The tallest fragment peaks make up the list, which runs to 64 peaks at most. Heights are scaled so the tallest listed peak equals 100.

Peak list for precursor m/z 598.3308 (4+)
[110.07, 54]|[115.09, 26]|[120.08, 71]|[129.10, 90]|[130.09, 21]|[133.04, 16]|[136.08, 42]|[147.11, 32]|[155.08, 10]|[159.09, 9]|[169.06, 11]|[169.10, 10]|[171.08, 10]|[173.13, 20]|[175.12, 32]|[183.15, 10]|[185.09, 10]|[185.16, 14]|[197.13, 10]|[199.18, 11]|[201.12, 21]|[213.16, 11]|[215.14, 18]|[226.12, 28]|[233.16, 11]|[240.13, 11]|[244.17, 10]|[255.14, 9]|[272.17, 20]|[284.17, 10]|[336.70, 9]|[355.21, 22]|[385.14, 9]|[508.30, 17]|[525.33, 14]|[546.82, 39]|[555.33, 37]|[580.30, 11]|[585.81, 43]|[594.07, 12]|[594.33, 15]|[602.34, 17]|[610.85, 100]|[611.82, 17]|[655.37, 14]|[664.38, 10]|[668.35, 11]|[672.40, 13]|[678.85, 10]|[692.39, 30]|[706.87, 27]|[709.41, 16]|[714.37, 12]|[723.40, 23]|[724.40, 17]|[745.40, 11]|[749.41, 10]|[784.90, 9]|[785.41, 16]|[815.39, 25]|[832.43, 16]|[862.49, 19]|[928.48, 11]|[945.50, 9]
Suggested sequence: LGRRPEIGVGGQPQIC[+57.0215]FPRPR
Probability correct: 99%
Mods: carbamidomethylation on C16
Mass error: +1.2 ppm
Explained intensity: 51%
Cleavages seen: 11 of 20
Observed mass: 2389.294 Da
Order taken from the database: L1-E6, G8-V9, P13-Q14, P18-R19
Fragment annotation:
imm(F): 120.08
imm(C(cam)): 133.04
y1+: 175.12
int. QP: 226.12
y2-NH3+: 255.14
y2+: 272.17
y5++: 336.70
b6++: 355.21
y4-NH3+: 508.30
y4+: 525.33
b11++: 546.82
y9++: 585.81
prec-NH3++++: 594.07
prec-NH3++++ iso1: 594.33
b12-NH3++: 602.34
b12++: 610.85
y5-NH3+: 655.37
y5+: 672.40
b6-NH3+: 692.39
y12++: 706.87
b6+: 709.41
b14++: 723.40
y14++: 784.90
y6-NH3+: 815.39
y6+: 832.43
b8-NH3+: 862.49
y7-NH3+: 928.48
y7+: 945.50

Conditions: Sample conditions: run type: standard. Precursor fragmentation: HCD. Material: synthetic peptides.